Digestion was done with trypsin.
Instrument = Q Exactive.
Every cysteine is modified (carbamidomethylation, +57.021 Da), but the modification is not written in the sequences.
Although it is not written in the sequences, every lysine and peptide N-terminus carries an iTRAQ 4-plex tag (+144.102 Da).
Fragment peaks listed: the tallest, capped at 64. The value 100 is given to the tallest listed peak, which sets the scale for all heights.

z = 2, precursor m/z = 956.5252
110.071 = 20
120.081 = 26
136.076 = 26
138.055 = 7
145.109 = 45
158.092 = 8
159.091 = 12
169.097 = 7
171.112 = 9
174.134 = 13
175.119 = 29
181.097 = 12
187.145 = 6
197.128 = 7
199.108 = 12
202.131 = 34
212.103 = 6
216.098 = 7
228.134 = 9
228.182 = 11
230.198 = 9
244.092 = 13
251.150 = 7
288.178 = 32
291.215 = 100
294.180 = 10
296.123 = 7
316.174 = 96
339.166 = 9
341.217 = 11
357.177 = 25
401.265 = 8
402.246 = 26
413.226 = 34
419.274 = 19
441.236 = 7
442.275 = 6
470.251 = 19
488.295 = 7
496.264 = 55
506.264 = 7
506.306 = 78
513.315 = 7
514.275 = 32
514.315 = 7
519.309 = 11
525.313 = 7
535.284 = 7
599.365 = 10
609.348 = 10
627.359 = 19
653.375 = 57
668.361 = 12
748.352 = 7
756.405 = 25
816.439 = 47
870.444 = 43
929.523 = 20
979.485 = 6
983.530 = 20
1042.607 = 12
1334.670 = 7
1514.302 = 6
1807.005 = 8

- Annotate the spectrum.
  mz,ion
291.215,y1 +K
419.274,y2 +Q
506.306,y3 +S
653.375,y4 +F
816.439,y5 +Y
929.523,y6 +L
1042.607,y7 +L
202.131,b1 +G
316.174,b2 +N
413.226,b3 +P
514.275,b4 +T
627.359,b5 +L
756.405,b6 +E
870.444,b7 +N
983.530,b8 +L
401.265,y2-H2O
402.246,y2-NH3
488.295,y3-H2O
496.264,b4-H2O
609.348,b5-H2O
174.134,a1
288.178,a2
599.365,a5
171.112,int PT-CO
181.097,int PT-H2O
199.108,int PT
212.103,int NP
216.098,int SQ
228.134,int NL
244.092,int EN
339.166,int LEN-H2O
341.217,int NLL
357.177,int LEN
441.236,int PTLE
668.361,int PTLENL
120.081,immonium F
136.076,immonium Y
145.109,intact tag

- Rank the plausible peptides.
  GNPTLENLLYFSQK, probability 99%

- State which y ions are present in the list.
  y1, y2, y3, y4, y5, y6 and y7.

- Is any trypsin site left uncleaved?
  No site was missed.

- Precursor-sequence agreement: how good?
  The m/z should be 956.5246 in theory, so the error is +0.7 ppm.